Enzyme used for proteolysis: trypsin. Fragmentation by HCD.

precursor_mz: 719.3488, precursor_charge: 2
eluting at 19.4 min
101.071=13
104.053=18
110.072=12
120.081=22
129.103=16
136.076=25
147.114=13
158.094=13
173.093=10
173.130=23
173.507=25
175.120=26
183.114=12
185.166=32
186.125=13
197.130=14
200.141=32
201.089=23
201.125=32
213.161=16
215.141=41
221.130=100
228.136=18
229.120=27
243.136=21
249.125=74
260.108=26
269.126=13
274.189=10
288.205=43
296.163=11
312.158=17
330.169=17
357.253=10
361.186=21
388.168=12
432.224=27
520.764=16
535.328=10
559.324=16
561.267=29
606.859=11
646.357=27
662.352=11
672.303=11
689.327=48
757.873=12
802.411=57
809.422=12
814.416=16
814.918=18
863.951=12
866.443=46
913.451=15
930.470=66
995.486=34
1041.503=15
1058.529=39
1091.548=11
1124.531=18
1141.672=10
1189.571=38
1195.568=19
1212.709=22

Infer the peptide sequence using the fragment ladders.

The precursor's neutral mass is 1436.683 Da, given m/z 719.3488 and charge 2+.

Stepping through the y ions from the C-terminus, beginning from water plus a proton (19.018):
y1 175.120: +156.102 = R
y? 361.186: +186.066 = a gap consistent with W, or A + D, or E + G
y? 432.224: +71.038 = A
y? 561.267: +129.043 = E
y? 689.327: +128.060 = Q
y? 802.411: +113.084 = L/I
y? 930.470: +128.059 = Q
y? 1058.529: +128.059 = Q
y? 1189.571: +131.042 = M
Final y -> MH+: 248.12 = a gap consistent with F + T

The steps fix (248.12 Da)MQQLQEA(186.066 Da)R, where a mass stands for residues that they leave open. Each L may be isoleucine.

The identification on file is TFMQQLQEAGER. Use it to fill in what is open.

248.12 Da is TF, whose residues add up to 248.116.
186.066 Da is GE, whose residues add up to 186.064.
Total: 1436.672 Da calculated, 1436.683 Da from the precursor.

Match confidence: 99%
Marked peaks: 175.12 is y1, 361.19 is y3, 432.22 is y4, 561.27 is y5, 689.33 is y6, 802.41 is y7, 930.47 is y8, 1058.53 is y9, 1189.57 is y10, 249.13 is b2, 158.09 is y1-NH3, 672.30 is y6-NH3, 913.45 is y8-NH3, 1041.50 is y9-NH3, 520.76 is y9-H2O++, 221.13 is a2, 173.09 is internal EA-CO, 201.09 is internal EA, 260.11 is internal MQ, 388.17 is internal MQQ, 101.07 is imm. Q, 104.05 is imm. M, 120.08 is imm. F